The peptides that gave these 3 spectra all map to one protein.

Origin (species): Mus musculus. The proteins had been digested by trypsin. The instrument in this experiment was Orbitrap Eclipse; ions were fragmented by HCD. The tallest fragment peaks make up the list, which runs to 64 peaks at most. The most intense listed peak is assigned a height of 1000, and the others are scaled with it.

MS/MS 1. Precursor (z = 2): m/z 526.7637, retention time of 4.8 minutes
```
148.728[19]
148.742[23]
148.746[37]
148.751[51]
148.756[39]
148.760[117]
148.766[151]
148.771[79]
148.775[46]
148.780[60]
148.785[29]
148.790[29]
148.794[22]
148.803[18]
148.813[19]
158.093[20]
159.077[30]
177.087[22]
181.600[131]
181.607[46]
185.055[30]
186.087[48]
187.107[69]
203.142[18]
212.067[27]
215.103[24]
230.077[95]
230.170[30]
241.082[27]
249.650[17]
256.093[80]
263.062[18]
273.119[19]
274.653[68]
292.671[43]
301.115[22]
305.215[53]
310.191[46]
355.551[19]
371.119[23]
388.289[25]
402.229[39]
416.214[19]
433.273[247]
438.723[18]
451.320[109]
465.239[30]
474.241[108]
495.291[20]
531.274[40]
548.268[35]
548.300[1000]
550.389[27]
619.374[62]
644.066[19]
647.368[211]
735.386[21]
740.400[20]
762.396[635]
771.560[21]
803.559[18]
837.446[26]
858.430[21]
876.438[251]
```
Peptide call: [+304.2071]-QDVDNAS
Reliability: strong, 95%
Fragment ions: 158.093 [int. NA-CO] | 159.077 [y2-H2O] | 177.087 [y2] | 186.087 [int. NA] | 187.107 [int. DV-CO] | 215.103 [int. DV] | 230.077 [int. DN] | 273.119 [y3-H2O] | 301.115 [int. DNA] | 305.215 [intact tag] | 433.273 [b1] | 531.274 [b2-NH3] | 548.300 [b2] | 619.374 [a3] | 647.368 [b3] | 762.396 [b4] | 858.430 [b5-H2O] | 876.438 [b5]

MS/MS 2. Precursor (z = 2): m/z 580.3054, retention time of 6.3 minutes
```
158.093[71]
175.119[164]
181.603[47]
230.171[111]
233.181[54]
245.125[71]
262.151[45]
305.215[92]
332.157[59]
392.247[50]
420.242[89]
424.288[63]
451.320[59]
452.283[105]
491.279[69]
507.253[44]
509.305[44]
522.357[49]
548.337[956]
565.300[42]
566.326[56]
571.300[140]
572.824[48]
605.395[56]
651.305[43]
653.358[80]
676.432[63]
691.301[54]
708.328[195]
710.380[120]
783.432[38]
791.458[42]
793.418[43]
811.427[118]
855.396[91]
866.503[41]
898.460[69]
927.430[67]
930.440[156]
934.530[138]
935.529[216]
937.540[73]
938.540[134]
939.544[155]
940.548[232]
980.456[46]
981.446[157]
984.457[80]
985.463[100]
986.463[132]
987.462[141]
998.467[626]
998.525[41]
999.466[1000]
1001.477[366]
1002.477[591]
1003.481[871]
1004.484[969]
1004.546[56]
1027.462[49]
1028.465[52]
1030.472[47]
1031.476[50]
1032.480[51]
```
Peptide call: [+304.2071]-FGGSGTSSR
Reliability: very strong, 99%
Fragment ions: 158.093 [y1-NH3] | 175.119 [y1] | 245.125 [y2-NH3] | 262.151 [y2] | 305.215 [intact tag] | 332.157 [y3-NH3] | 424.288 [a1] | 452.283 [b1] | 507.253 [y5] | 509.305 [b2] | 566.326 [b3] | 571.300 [prec-H2O^2+] | 651.305 [y7] | 653.358 [b4] | 691.301 [y8-NH3] | 708.328 [y8] | 710.380 [b5] | 783.432 [a6] | 793.418 [b6-H2O] | 811.427 [b6] | 898.460 [b7]

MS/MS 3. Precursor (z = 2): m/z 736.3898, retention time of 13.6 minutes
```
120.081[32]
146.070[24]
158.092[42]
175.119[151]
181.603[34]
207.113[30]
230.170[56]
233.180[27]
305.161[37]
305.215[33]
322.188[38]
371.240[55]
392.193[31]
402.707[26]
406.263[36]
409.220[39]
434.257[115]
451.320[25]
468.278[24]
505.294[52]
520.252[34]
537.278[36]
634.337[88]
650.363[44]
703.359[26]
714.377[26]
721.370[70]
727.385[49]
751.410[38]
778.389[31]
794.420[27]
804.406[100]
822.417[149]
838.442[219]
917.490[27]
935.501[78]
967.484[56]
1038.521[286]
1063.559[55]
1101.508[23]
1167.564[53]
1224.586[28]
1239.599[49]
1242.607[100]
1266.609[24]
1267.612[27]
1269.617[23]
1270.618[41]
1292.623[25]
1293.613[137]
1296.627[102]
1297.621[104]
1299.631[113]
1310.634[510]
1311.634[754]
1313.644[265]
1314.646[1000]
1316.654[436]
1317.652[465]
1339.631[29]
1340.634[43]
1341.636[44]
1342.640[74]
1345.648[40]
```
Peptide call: [+304.2071]-EAESTLQSFR
Reliability: very strong, 99%
Fragment ions: 120.081 [F immonium] | 158.092 [y1-NH3] | 175.119 [y1] | 305.161 [y2-NH3] | 305.215 [intact tag] | 322.188 [y2] | 392.193 [y3-NH3] | 406.263 [a1] | 409.220 [y3] | 434.257 [b1] | 505.294 [b2] | 520.252 [y4-NH3] | 537.278 [y4] | 634.337 [b3] | 650.363 [y5] | 703.359 [b4-H2O] | 721.370 [b4] | 727.385 [prec-H2O^2+] | 751.410 [y6] | 794.420 [a5] | 804.406 [b5-H2O] | 822.417 [b5] | 838.442 [y7] | 917.490 [b6-H2O] | 935.501 [b6] | 967.484 [y8] | 1038.521 [y9] | 1063.559 [b7]

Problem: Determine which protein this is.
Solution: Vimentin (Vim, P20152).

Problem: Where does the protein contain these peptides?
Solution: FGGSGTSSR (15-23), EAESTLQSFR (198-207), QDVDNAS (208-214).

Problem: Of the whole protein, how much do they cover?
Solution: 6%, that is 26 of 466 residues.